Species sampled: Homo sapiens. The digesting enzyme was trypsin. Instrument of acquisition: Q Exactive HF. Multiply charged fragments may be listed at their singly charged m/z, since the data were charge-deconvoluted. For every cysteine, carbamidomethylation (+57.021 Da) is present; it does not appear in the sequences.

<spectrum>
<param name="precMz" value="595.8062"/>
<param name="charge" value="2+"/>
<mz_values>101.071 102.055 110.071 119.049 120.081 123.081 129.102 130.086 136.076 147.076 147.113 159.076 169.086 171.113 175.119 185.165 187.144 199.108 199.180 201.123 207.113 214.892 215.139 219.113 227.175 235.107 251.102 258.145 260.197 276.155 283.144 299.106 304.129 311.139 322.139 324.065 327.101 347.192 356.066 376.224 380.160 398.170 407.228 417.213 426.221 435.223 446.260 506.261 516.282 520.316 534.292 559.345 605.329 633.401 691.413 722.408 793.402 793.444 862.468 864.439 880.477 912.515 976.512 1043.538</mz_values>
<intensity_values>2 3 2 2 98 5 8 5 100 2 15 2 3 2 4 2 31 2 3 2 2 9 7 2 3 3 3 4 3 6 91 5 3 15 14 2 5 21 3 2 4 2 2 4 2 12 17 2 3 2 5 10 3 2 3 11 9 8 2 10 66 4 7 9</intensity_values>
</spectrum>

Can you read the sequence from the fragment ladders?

Converting the precursor at m/z 595.8062 (2+) to neutral mass gives 1189.598 Da.

From a start of water plus a proton (19.018), the y ions read from the C-terminal end:
y1 147.113: +128.095 = K
y2 276.155: +129.042 = E
y3 347.192: +71.037 = A
y4 446.260: +99.068 = V
y5 559.345: +113.085 = L/I
y6 722.408: +163.063 = Y
y7 793.444: +71.036 = A
y8 880.477: +87.033 = S
y9 1043.538: +163.061 = Y
Interval from the last y ion to the full peptide (MH+): 147.07 = F

b series, N-terminal end first, starting from the mass of a proton (1.007):
b2 311.139: +310.132 = a mass that would fit F + Y
b3 398.170: +87.031 = S

Matched peptide: FYSAYLVAEK. Calculated mass: 1189.602 Da. These steps cannot tell L from I.

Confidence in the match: confident
Marked peaks: 147.113 = y1 +K | 276.155 = y2 +E | 347.192 = y3 +A | 446.260 = y4 +V | 559.345 = y5 +L | 722.408 = y6 +Y | 793.444 = y7 +A | 880.477 = y8 +S | 1043.538 = y9 +Y | 311.139 = b2 +FY | 398.170 = b3 +S | 129.102 = y1-H2O | 130.086 = y1-NH3 | 258.145 = y2-H2O | 862.468 = y8-H2O | 380.160 = b3-H2O | 283.144 = a2 | 159.076 = internal SA | 171.113 = internal VA | 207.113 = internal AY-CO | 235.107 = internal AY | 251.102 = internal YS | 304.129 = internal YSA-H2O | 322.139 = internal YSA | 376.224 = internal YLV | 435.223 = internal SAYL | 102.055 = E immonium | 120.081 = F immonium | 136.076 = Y immonium